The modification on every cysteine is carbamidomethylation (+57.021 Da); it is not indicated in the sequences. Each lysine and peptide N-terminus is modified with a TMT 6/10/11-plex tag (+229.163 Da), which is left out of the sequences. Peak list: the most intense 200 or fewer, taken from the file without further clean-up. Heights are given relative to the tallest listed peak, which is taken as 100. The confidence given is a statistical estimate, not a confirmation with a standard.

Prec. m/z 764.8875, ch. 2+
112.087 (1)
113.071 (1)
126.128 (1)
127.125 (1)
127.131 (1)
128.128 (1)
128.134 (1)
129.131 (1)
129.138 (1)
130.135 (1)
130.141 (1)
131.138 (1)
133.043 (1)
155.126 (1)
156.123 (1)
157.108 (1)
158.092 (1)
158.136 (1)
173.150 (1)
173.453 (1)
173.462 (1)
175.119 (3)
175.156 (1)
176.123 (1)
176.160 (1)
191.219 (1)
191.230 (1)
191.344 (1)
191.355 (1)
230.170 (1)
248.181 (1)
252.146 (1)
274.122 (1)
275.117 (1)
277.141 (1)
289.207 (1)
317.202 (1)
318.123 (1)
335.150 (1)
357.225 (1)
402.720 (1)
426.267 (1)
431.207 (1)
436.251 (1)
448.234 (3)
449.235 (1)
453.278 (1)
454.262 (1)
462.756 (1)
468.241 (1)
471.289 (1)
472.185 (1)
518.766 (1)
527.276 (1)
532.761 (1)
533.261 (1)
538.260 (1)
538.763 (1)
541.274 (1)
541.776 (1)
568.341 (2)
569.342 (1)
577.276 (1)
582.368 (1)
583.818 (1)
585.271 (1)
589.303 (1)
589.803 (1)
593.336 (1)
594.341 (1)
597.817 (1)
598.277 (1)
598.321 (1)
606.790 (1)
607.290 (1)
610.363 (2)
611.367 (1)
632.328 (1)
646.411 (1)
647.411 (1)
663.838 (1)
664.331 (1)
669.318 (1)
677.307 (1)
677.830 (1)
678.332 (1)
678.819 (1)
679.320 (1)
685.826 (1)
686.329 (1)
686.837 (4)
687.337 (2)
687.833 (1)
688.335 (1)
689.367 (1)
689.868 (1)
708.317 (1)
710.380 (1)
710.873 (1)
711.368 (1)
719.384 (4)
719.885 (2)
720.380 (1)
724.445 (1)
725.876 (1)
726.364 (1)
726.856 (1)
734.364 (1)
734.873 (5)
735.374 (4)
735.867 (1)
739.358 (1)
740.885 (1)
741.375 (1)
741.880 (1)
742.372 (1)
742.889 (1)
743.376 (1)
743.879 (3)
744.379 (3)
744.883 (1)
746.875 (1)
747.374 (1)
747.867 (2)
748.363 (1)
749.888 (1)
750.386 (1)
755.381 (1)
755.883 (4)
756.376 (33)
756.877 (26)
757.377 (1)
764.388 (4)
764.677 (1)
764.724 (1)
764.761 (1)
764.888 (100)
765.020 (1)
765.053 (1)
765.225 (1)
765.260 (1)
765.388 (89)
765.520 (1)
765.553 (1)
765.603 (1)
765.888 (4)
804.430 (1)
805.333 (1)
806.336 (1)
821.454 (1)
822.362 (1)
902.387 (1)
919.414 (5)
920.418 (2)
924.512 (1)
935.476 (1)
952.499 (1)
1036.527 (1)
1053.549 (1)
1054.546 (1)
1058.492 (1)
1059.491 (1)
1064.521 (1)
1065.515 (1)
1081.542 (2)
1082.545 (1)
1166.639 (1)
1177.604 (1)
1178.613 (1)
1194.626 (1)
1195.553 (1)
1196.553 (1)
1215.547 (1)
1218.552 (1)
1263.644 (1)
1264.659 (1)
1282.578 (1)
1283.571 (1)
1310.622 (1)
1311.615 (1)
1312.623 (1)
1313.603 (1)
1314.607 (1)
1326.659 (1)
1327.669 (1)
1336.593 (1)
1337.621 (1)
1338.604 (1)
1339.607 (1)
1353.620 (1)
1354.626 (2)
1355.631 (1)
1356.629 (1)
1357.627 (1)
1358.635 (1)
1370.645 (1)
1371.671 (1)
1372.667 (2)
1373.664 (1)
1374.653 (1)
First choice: SHRPNMELCR 99%
Formula: C59[13C]4H106N21[15N]O18S2; Calculated monoisotopic mass: 1527.7601 Da; Explained intensity: 56%; Organism: Homo sapiens
Peak labels:
m/z 175.119: y1
m/z 335.150: y2
m/z 448.234: y3
m/z 577.276: y4
m/z 708.317: y5
m/z 822.362: y6
m/z 919.414: y7
m/z 538.260: y8 2+
m/z 606.790: y9 2+
m/z 317.202: b1
m/z 454.262: b2
m/z 610.363: b3
m/z 821.454: b5
m/z 952.499: b6
m/z 1081.542: b7
m/z 541.274: b7 2+
m/z 1194.626: b8
m/z 597.817: b8 2+
m/z 677.830: b9 2+
m/z 157.108: y1-H2O
m/z 158.092: y1-NH3
m/z 318.123: y2-NH3
m/z 431.207: y3-NH3
m/z 805.333: y6-NH3
m/z 902.387: y7-NH3
m/z 1058.492: y8-NH3
m/z 1195.553: y9-NH3
m/z 598.277: y9-NH3 2+
m/z 436.251: b2-H2O
m/z 593.336: b3-NH3
m/z 804.430: b5-NH3
m/z 402.720: b5-NH3 2+
m/z 935.476: b6-NH3
m/z 468.241: b6-NH3 2+
m/z 1064.521: b7-NH3
m/z 532.761: b7-NH3 2+
m/z 1177.604: b8-NH3
m/z 589.303: b8-NH3 2+
m/z 1337.621: b9-NH3
m/z 669.318: b9-NH3 2+
m/z 289.207: a1
m/z 426.267: a2
m/z 582.368: a3
m/z 1053.549: a7
m/z 755.883: p-H2O 2+
m/z 756.376: p-NH3 2+
m/z 764.888: p 2+
m/z 274.122: int. LC
m/z 472.185: int. PNME
m/z 585.271: int. PNMEL
m/z 112.087: imm. R-NH3
m/z 133.043: imm. C(cam)
m/z 230.170: intact tag
m/z 126.128: reporter
m/z 127.125: reporter
m/z 127.131: reporter
m/z 128.128: reporter
m/z 128.134: reporter
m/z 129.131: reporter
m/z 129.138: reporter
m/z 130.135: reporter
m/z 130.141: reporter
m/z 131.138: reporter
m/z 176.123: y1 isotope
m/z 449.235: y3 isotope
m/z 533.261: b7-NH3 2+ isotope
m/z 538.763: y8 2+ isotope
m/z 541.776: b7 2+ isotope
m/z 589.803: b8-NH3 2+ isotope
m/z 594.341: b3-NH3 isotope
m/z 598.321: b8 2+ isotope
m/z 607.290: y9 2+ isotope
m/z 611.367: b3 isotope
m/z 678.332: b9 2+ isotope
m/z 756.877: p-NH3 2+ isotope
m/z 757.377: p-NH3 2+ 2nd isotope
m/z 806.336: y6-NH3 isotope
m/z 920.418: y7 isotope
m/z 1054.546: a7 isotope
m/z 1059.491: y8-NH3 isotope
m/z 1065.515: b7-NH3 isotope
m/z 1082.545: b7 isotope
m/z 1178.613: b8-NH3 isotope
m/z 1196.553: y9-NH3 isotope

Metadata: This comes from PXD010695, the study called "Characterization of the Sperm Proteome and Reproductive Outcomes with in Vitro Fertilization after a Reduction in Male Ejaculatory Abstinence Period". The sample was taken from Homo sapiens. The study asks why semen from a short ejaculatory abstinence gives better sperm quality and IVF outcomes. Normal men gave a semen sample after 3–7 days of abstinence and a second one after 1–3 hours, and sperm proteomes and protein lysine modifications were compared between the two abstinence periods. Sample details: material: sperm from semen; clinical group: normal. The proteins were cleaved with trypsin. Instrument = Orbitrap Fusion; fragmentation = HCD.